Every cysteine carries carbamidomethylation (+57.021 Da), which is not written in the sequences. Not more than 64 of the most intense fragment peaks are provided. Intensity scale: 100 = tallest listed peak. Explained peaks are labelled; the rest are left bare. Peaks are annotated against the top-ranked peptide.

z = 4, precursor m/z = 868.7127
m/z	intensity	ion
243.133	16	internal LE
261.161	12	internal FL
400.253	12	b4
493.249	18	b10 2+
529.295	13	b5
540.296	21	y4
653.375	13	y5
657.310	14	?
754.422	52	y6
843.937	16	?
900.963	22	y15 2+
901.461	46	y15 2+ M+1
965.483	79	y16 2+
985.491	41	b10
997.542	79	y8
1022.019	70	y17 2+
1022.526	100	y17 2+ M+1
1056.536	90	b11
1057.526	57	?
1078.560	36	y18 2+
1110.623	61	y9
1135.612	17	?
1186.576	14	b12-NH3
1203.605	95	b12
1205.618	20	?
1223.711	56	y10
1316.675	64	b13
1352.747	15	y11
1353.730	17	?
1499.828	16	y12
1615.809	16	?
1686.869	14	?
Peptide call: KSALELGGNDAFLILEDADFELLKDTIFFAR (0.90)
Molecular formula: C160H247N37O49; Calculated mass: 3470.7973 Da; Share of listed intensity explained: 86%; Backbone bonds with an ion: 17 of 30; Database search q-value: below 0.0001; Protein's organism: Streptococcus mutans

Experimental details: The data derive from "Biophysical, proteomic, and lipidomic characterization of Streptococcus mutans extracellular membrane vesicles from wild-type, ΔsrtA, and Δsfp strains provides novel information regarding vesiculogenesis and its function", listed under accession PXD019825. The sample under study is from Streptococcus mutans serotype C. Sample conditions: material: cytoplasmic membrane; medium: Terleckyj defined medium; genotype: srtA deletion. Digest: trypsin. Instrument of acquisition: Q Exactive HF.